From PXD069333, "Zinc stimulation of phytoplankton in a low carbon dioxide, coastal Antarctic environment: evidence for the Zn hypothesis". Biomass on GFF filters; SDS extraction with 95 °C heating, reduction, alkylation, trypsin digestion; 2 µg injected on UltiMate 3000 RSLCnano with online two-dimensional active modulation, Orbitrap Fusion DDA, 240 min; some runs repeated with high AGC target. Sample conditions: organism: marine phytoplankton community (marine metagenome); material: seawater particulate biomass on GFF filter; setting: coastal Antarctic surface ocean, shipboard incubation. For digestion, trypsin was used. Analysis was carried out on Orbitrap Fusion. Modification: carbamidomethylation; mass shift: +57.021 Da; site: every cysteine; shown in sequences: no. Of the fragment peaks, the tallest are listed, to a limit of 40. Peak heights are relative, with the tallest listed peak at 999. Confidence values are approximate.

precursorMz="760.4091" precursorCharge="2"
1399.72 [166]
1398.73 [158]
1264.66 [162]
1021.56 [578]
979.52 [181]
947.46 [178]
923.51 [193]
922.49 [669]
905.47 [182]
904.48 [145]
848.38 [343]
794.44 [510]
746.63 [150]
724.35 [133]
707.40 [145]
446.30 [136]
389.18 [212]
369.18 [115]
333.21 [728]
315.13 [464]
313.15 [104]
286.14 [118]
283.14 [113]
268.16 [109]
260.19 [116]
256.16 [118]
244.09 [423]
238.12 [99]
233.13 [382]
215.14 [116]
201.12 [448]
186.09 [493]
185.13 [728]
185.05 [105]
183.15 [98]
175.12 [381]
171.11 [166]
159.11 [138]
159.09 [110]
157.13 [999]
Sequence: AIANEVQSNFISVK - 99%
Elemental formula: C67H110N18O22 | Matched intensity: 63% | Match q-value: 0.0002 | Order not shown by the fragments: A1-I2, N4-E5, N9-F10, S12-K14
Annotated peaks: 157.13 [a2], 185.13 [b2], 333.21 [y3], 922.49 [y8], 1021.56 [y9], 794.44 [y7], 186.09 [internal AN], 315.13 [internal ANE], 201.12 [internal IS], 244.09 [internal NE], 905.47 [y8-17], 1264.66 [y11], 707.40 [y6], 904.48 [y8-18], 446.30 [y4], 256.16 [b3]